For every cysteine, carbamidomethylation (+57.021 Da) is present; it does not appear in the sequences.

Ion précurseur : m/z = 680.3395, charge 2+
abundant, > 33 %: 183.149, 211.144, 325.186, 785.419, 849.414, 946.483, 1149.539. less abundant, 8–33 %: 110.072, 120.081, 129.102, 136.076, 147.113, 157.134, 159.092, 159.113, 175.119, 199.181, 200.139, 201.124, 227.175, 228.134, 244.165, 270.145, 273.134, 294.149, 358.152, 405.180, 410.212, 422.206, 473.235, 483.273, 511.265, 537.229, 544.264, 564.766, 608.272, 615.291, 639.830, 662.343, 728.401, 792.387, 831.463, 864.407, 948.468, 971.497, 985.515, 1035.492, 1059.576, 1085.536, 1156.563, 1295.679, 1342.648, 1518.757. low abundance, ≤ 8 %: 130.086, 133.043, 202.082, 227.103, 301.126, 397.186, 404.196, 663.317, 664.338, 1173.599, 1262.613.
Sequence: PLNWGLAADQM[+15.9949]K
Certainty: very strong
Also possible: none in contention
PTMs: oxidation on M11; Elemental formula: C60H94N16O18S; Calculated mass: 1358.6653 Da; Matched intensity: 62%; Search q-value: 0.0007; Peptide ends: one end was not made by the enzyme
Peak labels:
- 129.102: y1-H2O
- 130.086: y1-NH3
- 147.113: y1
- 159.092: Imm-W
- 183.149: a2
- 200.139: LN-CO internal
- 211.144: b2
- 228.134: LN internal
- 294.149: y2
- 325.186: b3
- 358.152: NWG internal
- 404.196: y3-H2O
- 405.180: y3-NH3
- 422.206: y3
- 473.235: y4-CH4SO
- 483.273: a4
- 511.265: b4
- 537.229: y4
- 608.272: y5
- 664.338: b6-NH3
- 785.419: y8-CH4SO
- 792.387: y7
- 849.414: y8
- 971.497: y9-CH4SO
- 1035.492: y9
- 1085.536: y10-CH4SO
- 1149.539: y10
- 1262.613: y11

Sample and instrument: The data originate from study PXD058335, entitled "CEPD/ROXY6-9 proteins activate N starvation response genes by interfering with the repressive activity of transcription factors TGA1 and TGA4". The material is from Arabidopsis thaliana. Sample conditions: strain: Col-0; material: root; treatment: biotin 150 µM, 1 h; extract: streptavidin pull-down of biotinylated proteins. Proteins were proteolysed with trypsin. Recorded on Q Exactive HF. Fragment m/z values are singly charged equivalents where a charge could be assigned, and as recorded otherwise.